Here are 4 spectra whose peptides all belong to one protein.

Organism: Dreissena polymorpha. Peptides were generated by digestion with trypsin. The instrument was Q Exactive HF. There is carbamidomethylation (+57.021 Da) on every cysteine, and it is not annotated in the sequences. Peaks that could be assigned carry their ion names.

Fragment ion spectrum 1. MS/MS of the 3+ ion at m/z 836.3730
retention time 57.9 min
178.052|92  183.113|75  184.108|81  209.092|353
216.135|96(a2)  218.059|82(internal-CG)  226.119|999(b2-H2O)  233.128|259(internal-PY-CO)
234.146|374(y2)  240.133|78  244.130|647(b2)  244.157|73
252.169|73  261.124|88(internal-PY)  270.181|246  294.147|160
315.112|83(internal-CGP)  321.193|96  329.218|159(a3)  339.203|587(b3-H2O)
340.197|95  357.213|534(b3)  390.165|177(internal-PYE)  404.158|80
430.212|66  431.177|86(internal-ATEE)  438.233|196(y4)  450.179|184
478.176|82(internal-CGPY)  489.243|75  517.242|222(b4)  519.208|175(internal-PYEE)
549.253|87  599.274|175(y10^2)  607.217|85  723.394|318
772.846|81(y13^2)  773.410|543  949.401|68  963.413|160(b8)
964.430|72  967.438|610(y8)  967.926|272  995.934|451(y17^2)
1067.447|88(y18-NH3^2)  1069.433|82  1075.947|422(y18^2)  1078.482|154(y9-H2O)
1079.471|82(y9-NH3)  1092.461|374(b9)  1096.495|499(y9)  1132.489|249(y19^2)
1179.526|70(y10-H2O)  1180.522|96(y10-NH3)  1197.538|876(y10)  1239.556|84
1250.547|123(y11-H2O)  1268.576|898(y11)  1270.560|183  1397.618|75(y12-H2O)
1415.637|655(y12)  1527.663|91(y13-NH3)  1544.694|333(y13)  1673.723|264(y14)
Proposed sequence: DKLCGPYEEFATEEDREGFSK
Conf.: 99%

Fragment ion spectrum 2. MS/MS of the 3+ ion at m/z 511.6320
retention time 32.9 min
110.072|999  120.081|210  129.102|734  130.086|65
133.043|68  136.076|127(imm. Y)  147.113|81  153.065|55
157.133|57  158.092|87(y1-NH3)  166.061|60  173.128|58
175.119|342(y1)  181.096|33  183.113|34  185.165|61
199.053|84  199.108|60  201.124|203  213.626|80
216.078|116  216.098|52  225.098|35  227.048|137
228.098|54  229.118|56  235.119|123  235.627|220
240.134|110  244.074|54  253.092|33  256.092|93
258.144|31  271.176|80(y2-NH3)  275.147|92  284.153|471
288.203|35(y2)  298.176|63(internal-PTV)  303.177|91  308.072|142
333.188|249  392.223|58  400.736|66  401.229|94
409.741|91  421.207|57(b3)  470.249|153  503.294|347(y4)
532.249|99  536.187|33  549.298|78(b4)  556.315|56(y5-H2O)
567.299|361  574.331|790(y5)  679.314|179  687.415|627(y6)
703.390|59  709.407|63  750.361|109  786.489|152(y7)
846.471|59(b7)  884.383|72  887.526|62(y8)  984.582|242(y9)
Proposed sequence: KYEKPTVLASQIR
Conf.: 98%
Probable second peptide in the scan: CM(ox)LDIDSDPHSAR/3 at m/z 511.55, with b2 (308.07) | y3 (333.19) | y4 (470.25) | b4 (536.19) | y5 (567.30) | y8 (884.38)

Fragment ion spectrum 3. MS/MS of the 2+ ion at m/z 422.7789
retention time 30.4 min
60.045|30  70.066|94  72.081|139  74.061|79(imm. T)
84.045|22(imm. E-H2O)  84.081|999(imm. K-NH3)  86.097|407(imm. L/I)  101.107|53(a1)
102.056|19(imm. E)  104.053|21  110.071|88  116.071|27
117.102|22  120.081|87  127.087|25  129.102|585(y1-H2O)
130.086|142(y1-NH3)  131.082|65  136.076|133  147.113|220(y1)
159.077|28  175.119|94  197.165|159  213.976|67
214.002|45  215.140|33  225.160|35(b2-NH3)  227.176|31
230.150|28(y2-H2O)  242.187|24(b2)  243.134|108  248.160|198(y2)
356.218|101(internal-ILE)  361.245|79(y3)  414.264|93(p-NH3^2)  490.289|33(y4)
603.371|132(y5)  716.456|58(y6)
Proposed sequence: KILELTK
Conf.: 99%

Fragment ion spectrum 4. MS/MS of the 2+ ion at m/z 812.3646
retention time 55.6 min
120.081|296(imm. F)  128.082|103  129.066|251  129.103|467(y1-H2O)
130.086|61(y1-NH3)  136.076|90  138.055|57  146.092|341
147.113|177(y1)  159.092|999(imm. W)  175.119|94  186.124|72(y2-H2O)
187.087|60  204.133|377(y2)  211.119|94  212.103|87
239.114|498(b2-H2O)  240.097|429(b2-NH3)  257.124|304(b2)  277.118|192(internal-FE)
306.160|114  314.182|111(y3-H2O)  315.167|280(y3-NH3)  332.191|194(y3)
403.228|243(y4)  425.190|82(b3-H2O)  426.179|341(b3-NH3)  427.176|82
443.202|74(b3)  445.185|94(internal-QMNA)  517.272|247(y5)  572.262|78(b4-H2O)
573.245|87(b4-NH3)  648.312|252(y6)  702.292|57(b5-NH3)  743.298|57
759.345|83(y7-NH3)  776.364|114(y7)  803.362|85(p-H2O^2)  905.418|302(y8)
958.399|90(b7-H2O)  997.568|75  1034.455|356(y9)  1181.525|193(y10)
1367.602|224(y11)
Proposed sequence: QQWFEEQMNAQGK
Conf.: 99%

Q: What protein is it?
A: Uncharacterized protein (DPMN_113168, A0A9D4KHY8).

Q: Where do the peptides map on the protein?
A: KILELTK (325-331), DKLCGPYEEFATEEDREGFSK (645-665), QQWFEEQMNAQGK (757-769), KYEKPTVLASQIR (772-784).

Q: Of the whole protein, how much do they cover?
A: 54 of 855 amino acid residues (6%).